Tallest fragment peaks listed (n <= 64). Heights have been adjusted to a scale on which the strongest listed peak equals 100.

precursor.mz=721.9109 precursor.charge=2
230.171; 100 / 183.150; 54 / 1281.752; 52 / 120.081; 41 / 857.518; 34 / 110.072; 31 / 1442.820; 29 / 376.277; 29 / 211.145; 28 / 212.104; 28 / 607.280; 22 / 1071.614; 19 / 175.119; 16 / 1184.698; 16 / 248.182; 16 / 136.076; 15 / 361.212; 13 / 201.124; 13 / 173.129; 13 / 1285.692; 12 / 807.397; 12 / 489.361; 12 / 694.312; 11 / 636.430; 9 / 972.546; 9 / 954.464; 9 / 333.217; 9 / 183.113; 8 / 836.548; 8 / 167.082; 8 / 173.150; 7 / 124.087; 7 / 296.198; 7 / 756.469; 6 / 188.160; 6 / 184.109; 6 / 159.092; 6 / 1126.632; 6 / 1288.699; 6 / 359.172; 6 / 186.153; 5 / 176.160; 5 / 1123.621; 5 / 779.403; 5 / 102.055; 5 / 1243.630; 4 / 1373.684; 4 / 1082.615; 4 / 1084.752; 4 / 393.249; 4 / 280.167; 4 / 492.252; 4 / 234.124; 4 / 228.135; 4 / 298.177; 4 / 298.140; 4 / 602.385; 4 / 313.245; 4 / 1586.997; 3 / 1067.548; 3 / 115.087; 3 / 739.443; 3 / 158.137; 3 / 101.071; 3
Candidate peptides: {"(+229.16)-MMDSLFLK(+229.16)": "confident"}
Modifications: a TMT 6/10/11-plex tag on the N-terminus and a TMT 6/10/11-plex tag on K8 | Formula: C60[13C]8H113N11[15N]2O16S2 | Theoretical neutral mass: 1441.8079 Da | Matched intensity: 38% | Cleavages seen: 7 of 7 | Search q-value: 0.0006 | From protein: U3 small nucleolar ribonucleoprotein protein MPP10 (MPHOSPH10, O00566) | Species: Homo sapiens | Observed mass: 1441.807 Da
Fragment assignments: 120.081 = F immonium, 230.171 = intact tag, 333.217 = a1, 361.212 = b1, 376.277 = y1, 489.361 = y2, 492.252 = b2, 607.280 = b3, 636.430 = y3, 694.312 = b4, 779.403 = a5, 807.397 = b5, 836.548 = y5, 954.464 = b6, 1067.548 = b7, 1082.615 = y7, 1442.820 = precursor

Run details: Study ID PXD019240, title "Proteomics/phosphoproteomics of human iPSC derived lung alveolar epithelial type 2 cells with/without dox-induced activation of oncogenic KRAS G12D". The analysed material came from Homo sapiens. Experimental condition: strain: iPSC line with NKX2-1 GFP and SFTPC tdTomato reporters; material: iPSC-derived alveolar epithelial type 2 cells; genotype: doxycycline-inducible KRAS G12D in AAVS1; extract: whole proteome; tmt mix: doxycycline vs vehicle. Peptides were produced with trypsin as the protease. Run on Q Exactive HF-X. Peaks come from MaxQuant's processed lists, in which most multiply charged fragments are given as 1+.